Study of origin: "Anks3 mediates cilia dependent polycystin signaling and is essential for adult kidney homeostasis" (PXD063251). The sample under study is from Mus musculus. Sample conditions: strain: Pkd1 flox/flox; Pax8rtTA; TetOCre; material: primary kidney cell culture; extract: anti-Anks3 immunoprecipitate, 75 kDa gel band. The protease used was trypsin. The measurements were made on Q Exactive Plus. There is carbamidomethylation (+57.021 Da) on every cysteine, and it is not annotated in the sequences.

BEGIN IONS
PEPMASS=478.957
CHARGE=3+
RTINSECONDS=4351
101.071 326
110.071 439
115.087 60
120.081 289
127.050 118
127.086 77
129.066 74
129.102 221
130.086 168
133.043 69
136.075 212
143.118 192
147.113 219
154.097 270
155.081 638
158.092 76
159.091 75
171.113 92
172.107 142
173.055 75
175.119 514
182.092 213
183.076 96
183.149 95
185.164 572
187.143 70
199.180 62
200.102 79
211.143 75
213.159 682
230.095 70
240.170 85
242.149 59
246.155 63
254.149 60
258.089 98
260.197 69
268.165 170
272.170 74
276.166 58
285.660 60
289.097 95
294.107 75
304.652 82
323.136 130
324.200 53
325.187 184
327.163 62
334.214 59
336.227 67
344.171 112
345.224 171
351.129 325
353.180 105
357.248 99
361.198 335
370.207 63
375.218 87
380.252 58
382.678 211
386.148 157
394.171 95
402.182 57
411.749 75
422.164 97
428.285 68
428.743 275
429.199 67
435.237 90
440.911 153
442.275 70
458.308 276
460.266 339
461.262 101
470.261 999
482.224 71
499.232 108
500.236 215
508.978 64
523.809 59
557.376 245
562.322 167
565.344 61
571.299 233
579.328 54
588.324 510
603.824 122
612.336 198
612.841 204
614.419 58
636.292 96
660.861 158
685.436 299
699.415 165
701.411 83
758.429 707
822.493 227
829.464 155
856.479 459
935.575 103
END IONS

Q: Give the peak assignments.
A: imm H (110.071) | y1-H2O (129.102) | y1-NH3 (130.086) | y1 (147.113) | a2 (185.164) | b2 (213.159) | y2 (260.197) | y3 (357.248) | y11+++ (375.218) | y4 (428.285) | y8++ (428.743) | y11++ (562.322) | y5 (565.344) | b12-H2O++ (579.328) | y8 (856.479)

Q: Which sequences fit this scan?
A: VLVPGIPGHHAPIK, probability 0.99
Probable co-eluting peptide: LPCQLHQVIVAR (3+), giving y1 (175.119) | b2 (211.143) | y2 (246.155) | y3 (345.224) | y4 (458.308) | b4 (499.232) | y5 (557.376) | y6 (685.436) | y7 (822.493) | y8 (935.575)